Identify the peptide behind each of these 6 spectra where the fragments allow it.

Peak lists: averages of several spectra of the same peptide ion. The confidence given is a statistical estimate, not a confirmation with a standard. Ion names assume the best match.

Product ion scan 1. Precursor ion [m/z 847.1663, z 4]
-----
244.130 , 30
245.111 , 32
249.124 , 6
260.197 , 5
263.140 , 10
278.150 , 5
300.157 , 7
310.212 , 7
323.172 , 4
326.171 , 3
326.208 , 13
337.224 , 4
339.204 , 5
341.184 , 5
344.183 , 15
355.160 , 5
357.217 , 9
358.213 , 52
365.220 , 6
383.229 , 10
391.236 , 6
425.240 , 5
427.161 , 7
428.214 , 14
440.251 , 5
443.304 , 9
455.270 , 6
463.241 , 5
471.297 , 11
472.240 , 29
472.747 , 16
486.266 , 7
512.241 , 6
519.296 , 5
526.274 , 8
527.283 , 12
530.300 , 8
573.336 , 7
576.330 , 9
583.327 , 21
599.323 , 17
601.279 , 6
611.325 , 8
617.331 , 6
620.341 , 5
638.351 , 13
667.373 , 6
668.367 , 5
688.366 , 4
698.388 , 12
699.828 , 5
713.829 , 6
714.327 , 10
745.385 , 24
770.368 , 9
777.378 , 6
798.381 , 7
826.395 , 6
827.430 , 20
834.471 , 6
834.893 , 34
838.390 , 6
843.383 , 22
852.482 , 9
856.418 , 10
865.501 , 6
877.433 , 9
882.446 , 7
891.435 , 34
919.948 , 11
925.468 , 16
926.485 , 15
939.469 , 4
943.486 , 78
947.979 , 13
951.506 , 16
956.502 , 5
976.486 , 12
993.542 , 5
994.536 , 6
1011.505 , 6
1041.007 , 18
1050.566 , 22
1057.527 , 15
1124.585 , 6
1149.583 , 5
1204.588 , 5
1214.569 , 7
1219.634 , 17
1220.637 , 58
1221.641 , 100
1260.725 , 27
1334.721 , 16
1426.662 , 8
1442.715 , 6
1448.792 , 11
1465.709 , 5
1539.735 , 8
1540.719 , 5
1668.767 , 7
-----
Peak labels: 260.197: y2 +LK, 573.336: y5 +NAQ, 688.366: y6 +D, 745.385: y7 +G, 943.486: y9 +PT, 472.240: y9^2, 1057.527: y10 +N, 244.130: b2 +DK, 357.217: b3 +I, 601.279: b5 +ED, 1426.662: b11, 713.829: b11^2, 1539.735: b12 +I, 770.368: b12^2, 1668.767: b13 +E, 834.893: b13^2, 891.435: b14^2 +L, 947.979: b15^2 +L, 976.486: b16^2 +G, 1041.007: b17^2 +E, 925.468: y9-H2O, 463.241: y9-H2O^2, 339.204: b3-H2O, 939.469: b15-NH3^2, 300.157: internal LGE, 472.747: y9^2+i, 714.327: b11^2+i, 926.485: y9-H2O+i, 1540.719: b12+i
Peptide: DKIEDYTEREFIELLGEFTNPTGDNAQLK
Est. probability: 99%
Modified residues: none

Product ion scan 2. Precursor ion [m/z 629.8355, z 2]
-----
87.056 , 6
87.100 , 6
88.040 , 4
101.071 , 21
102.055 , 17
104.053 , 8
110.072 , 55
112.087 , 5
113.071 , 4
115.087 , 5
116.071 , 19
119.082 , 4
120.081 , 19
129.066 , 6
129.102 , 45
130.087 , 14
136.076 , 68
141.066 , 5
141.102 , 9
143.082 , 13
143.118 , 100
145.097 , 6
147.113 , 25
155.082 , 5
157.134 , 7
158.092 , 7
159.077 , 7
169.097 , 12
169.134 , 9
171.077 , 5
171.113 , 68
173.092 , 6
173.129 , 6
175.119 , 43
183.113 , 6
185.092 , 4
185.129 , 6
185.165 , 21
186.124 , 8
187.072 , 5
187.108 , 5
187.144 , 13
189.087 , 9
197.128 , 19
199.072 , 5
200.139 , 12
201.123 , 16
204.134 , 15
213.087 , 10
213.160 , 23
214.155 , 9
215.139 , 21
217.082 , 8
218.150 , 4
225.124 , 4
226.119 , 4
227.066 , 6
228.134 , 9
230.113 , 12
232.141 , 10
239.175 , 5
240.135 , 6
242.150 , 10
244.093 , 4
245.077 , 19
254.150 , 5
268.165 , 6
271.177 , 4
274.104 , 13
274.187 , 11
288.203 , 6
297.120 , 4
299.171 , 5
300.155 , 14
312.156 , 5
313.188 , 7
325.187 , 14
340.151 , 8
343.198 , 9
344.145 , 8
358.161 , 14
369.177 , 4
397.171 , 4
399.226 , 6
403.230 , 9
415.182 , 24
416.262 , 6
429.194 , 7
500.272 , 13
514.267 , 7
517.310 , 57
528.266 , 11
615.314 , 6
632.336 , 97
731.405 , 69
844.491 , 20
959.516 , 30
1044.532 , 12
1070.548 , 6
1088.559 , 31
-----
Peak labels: 175.119: y1 +R, 288.203: y2 +I, 416.262: y3 +Q, 517.310: y4 +T, 632.336: y5 +N(+0.98), 731.405: y6 +V, 844.491: y7 +L, 959.516: y8 +D, 1088.559: y9 +E, 171.113: b2 +AV, 300.155: b3 +E, 415.182: b4 +D, 528.266: b5 +L, 158.092: y1-NH3, 271.177: y2-NH3, 615.314: y5-NH3, 1070.548: y9-H2O, 397.171: b4-H2O, 143.118: a2, 500.272: a5, 185.165: internal LV-CO, 189.087: internal N(+0.98)T-CO, 199.072: internal N(+0.98)T-H2O, 213.160: internal LV, 214.155: internal QI-CO, 217.082: internal N(+0.98)T, 227.066: internal ED-H2O, 230.113: internal TQ, 242.150: internal QI, 245.077: internal ED, 325.187: internal TQI-H2O, 340.151: internal EDL-H2O, 343.198: internal TQI, 344.145: internal VED, 358.161: internal EDL, 88.040: imm. D, 101.071: imm. Q, 102.055: imm. E, 112.087: imm. R-NH3
Peptide: AVEDLVN(+0.98)TQIR
Est. probability: 99%
Modified residues: deamidation on N7

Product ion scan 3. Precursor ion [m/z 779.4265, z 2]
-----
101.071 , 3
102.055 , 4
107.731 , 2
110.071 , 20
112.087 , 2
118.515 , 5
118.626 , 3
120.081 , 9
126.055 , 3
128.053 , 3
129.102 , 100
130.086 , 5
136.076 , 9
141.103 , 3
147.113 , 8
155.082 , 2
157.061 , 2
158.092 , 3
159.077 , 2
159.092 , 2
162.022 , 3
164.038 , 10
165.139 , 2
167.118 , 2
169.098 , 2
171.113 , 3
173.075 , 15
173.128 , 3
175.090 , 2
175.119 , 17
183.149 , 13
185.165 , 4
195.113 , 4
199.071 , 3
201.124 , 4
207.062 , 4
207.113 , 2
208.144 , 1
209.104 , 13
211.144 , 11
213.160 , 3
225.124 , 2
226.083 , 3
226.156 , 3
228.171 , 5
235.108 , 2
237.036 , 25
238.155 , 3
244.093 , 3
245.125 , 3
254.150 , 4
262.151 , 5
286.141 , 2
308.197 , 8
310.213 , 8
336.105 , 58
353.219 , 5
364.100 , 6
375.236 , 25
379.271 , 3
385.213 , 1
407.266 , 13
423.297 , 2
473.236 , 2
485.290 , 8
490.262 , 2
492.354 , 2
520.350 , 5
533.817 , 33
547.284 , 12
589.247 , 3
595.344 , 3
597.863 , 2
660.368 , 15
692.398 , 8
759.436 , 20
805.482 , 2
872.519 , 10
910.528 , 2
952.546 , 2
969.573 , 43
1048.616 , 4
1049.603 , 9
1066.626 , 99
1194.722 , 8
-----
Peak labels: 175.119: y1 +R, 262.151: y2 +S, 375.236: y3 +I, 490.262: y4 +D, 547.284: y5 +G, 660.368: y6 +I, 759.436: y7 +V, 872.519: y8 +I, 969.573: y9 +P, 485.290: y9^2, 1066.626: y10 +P, 533.817: y10^2, 1194.722: y11 +K, 597.863: y11^2, 158.092: y1-NH3, 245.125: y2-NH3, 473.236: y4-NH3, 952.546: y9-NH3, 1048.616: y10-H2O, 1049.603: y10-NH3, 167.118: internal PP-CO, 171.113: internal IG, 173.128: internal IS-CO, 183.149: internal PI-CO, 185.165: internal IV-CO, 195.113: internal PP, 201.124: internal IS, 211.144: internal PI, 213.160: internal IV, 226.156: internal KP, 228.171: internal VK, 286.141: internal IGD, 308.197: internal PPI, 310.213: internal PIV, 385.213: internal VIGD, 407.266: internal PPIV, 423.297: internal PIVI, 520.350: internal PPIVI, 595.344: internal PIVIGD, 112.087: imm. R-NH3
Peptide: (+104.03)-C(+57.02)VKPPIVIGDISR
Est. probability: 99%
Modified residues: benzoylation on the N-terminus and carbamidomethylation on C1

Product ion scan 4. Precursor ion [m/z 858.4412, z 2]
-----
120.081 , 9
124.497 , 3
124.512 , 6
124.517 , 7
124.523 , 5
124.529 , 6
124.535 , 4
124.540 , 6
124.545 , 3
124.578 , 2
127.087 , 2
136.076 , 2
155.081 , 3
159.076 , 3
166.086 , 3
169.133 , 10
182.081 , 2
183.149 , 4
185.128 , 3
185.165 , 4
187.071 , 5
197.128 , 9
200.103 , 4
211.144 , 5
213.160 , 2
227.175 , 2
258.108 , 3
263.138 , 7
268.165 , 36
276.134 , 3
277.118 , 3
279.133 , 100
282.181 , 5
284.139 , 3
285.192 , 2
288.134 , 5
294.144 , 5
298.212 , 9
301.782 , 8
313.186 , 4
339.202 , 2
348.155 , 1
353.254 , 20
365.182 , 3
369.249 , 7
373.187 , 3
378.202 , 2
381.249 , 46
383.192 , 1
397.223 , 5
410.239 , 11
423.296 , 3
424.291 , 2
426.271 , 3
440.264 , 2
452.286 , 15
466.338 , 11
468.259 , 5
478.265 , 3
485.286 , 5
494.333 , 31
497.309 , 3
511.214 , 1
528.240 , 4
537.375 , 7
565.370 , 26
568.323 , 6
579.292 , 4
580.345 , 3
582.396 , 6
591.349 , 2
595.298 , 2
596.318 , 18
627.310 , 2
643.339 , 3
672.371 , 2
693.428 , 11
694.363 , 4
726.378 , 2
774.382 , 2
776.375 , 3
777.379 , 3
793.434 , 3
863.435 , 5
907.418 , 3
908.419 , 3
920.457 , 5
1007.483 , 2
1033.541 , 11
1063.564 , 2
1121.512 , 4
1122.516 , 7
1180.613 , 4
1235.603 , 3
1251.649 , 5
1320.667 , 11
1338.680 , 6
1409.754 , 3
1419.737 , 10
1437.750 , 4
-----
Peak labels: 182.081: y1 +Y, 279.133: y2 +P, 378.202: y3 +V, 187.071: b2 +DA, 258.108: b3 +A, 528.240: b6 +GNV, 627.310: b7 +V, 726.378: b8 +V, 863.435: b9 +H, 920.457: b10 +G, 1033.541: b11 +I, 1180.613: b12 +F, 1251.649: b13 +A, 1338.680: b14 +S, 1437.750: b15 +V, 511.214: b6-NH3, 1320.667: b14-H2O, 1419.737: b15-H2O, 159.076: a2, 1409.754: a15, 200.103: internal AAG, 298.212: internal VVV, 313.186: internal NVV, 120.081: imm. F, 136.076: imm. Y
Peptide: DAAGNVVVHGIFASVPY
Est. probability: 99%
Modified residues: none

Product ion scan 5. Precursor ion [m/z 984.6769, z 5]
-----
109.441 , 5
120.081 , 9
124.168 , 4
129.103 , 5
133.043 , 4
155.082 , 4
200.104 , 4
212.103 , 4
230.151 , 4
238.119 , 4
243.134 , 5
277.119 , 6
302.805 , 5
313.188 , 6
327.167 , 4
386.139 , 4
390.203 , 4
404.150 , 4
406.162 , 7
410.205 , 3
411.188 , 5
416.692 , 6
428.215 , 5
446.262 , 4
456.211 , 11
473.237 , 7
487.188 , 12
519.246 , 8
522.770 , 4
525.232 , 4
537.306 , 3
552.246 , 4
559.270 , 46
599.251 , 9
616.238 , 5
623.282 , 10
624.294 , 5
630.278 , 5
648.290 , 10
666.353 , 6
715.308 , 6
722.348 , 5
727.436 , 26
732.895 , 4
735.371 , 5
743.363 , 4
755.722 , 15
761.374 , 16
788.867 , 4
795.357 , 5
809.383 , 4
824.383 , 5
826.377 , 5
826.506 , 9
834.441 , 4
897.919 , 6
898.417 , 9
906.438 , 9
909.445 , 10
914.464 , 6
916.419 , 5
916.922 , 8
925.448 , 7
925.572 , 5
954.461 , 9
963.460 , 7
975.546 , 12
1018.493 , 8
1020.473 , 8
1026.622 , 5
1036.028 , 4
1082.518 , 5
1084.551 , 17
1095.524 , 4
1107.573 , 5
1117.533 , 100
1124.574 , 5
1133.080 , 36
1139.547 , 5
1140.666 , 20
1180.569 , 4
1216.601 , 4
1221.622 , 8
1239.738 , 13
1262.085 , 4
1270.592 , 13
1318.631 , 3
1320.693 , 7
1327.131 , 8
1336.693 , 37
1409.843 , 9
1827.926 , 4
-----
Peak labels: 1107.573: y10, 1221.622: y11 +N, 1320.693: y12 +V, 1827.926: y16, 914.464: y16^2, 1036.028: y19^2 +GSV, 1084.551: y20^2 +P, 1133.080: y21^2 +P, 755.722: y21^3, 1180.569: b11, 788.867: b14^2 +MHQ, 824.383: b15^2 +A, 897.919: b16^2 +F, 954.461: b17^2 +L, 1018.493: b18^2 +Q, 722.348: b19^3 +Q(+0.98), 1124.574: y21-NH3^2, 120.081: imm. F, 133.043: imm. C(cam), 898.417: b16^2+i
Peptide: APVVAFDHLDDMHQAFLQQ(+0.98)N(+0.98)FDLPPGSVPC(+57.02)HIVNSSEAFVQLAR
Est. probability: 75%
Not ruled out: APVVAFDHLDDMHQAFLQ(+0.98)QN(+0.98)FDLPPGSVPC(+57.02)HIVNSSEAFVQLAR (15%)

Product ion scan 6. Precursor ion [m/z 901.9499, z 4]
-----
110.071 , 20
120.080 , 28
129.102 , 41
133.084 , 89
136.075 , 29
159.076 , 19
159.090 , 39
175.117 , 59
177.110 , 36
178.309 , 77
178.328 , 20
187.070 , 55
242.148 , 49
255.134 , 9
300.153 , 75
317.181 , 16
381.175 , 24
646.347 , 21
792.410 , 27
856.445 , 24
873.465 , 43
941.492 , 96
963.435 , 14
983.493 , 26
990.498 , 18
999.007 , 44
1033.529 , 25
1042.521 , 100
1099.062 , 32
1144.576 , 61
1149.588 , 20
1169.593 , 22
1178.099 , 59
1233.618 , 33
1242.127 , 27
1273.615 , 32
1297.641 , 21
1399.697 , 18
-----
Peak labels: 175.117: y1 +R, 792.410: y13^2, 856.445: y14^2 +Q, 941.492: y16^2 +GL, 999.007: y17^2 +N(+0.98), 1042.521: y18^2 +S, 1099.062: y19^2 +L, 1149.588: y20^2 +T, 1178.099: y21^2 +G, 1242.127: y22^2 +Q, 187.070: b2 +DA, 300.153: b3 +L, 990.498: y17-NH3^2, 1169.593: y21-NH3^2, 1233.618: y22-NH3^2, 1297.641: y23-NH3^2, 159.076: a2, 242.148: internal LQ, 381.175: internal PDPA, 159.090: imm. W
Peptide: DALQPDPAWQQGTLSN(+0.98)GLQWQVLTTPQRPSDR
Est. probability: 90%
Modified residues: deamidation on N16

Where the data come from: Organism: Escherichia coli. Fragmentation: HCD.